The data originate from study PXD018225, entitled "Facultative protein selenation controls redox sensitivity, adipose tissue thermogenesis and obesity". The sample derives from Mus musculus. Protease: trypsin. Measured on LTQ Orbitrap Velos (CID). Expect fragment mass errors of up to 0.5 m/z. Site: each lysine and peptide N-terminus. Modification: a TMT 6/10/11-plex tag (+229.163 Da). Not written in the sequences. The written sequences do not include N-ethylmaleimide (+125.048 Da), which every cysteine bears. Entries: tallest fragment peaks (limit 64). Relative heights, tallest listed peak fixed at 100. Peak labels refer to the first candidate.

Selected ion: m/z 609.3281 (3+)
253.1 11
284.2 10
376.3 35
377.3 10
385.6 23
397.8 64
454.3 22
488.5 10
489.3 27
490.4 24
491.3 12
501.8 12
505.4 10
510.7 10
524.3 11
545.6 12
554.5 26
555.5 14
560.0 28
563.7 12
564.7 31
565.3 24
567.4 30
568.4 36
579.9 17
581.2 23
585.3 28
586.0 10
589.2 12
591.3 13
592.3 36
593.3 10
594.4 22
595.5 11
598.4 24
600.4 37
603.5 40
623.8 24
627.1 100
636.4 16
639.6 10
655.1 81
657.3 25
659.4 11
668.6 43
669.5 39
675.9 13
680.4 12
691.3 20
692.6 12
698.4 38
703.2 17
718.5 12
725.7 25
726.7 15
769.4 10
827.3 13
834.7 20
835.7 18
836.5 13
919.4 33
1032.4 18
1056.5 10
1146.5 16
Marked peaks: 592.3 is y(5), 691.3 is y(6), 919.4 is y(7), 1032.4 is y(8), 1146.5 is y(9), 567.4 is b(3), 284.2 is b(3)++, 680.4 is b(4), 397.8 is b(5)++, 454.3 is b(6)++, 568.4 is b(7)++, 668.6 is b(9)++, 725.7 is b(10)++, 603.5 is precursor-H2O+++, 593.3 is y(5) iso1
Candidate: LSHLNLCVTNAMR - 99%
Modified residues: only the fixed ones
Elemental formula: C75[13C]4H133N22[15N]O22S2
Cleavages seen: 8 of 12
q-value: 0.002
Protein: Chitobiosyldiphosphodolichol beta-mannosyltransferase (Alg1, Q921Q3)
Location: 188-200
Taxon: Mus musculus